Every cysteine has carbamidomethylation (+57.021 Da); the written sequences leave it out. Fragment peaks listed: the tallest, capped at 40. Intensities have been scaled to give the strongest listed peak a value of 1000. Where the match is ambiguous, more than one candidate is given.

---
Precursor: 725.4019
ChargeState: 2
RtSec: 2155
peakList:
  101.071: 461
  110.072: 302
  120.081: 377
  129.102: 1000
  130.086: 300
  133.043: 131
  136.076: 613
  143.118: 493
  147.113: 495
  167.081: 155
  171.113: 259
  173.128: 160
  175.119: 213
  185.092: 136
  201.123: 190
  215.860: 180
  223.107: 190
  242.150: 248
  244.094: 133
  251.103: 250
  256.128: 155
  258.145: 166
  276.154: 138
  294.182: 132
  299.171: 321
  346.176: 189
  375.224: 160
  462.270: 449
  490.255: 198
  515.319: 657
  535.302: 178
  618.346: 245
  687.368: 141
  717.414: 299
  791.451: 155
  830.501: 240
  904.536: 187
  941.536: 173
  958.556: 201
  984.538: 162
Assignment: YSLQQIVKDVEK (0.99)
PTMs: none | Elemental formula: C65H108N16O21 | Monoisotopic mass: 1448.7875 Da | Precursor mass error: +1.2 ppm | Intensity explained: 51% | Bond coverage: 9 of 11 | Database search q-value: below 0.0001 | Residues whose order the peaks leave open: Y1-S2, L3-Q4
Assignments: 147.113 -> y1, 276.154 -> y2, 375.224 -> y3, 490.255 -> y4, 618.346 -> y5, 717.414 -> y6, 830.501 -> y7, 958.556 -> y8, 251.103 -> b2, 129.102 -> y1-H2O, 130.086 -> y1-NH3, 258.145 -> y2-H2O, 941.536 -> y8-NH3, 535.302 -> y9-NH3²⁺, 346.176 -> b3-H2O, 223.107 -> a2, 101.071 -> imm. Q, 136.076 -> imm. Y

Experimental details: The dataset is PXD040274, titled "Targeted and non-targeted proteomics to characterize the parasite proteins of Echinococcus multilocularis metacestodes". The sample was taken from Echinococcus multilocularis. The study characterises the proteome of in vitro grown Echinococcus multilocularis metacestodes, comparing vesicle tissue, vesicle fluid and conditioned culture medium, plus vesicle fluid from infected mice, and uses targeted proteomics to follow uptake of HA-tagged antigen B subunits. Digestion was done with trypsin. The method of fragmentation was HCD.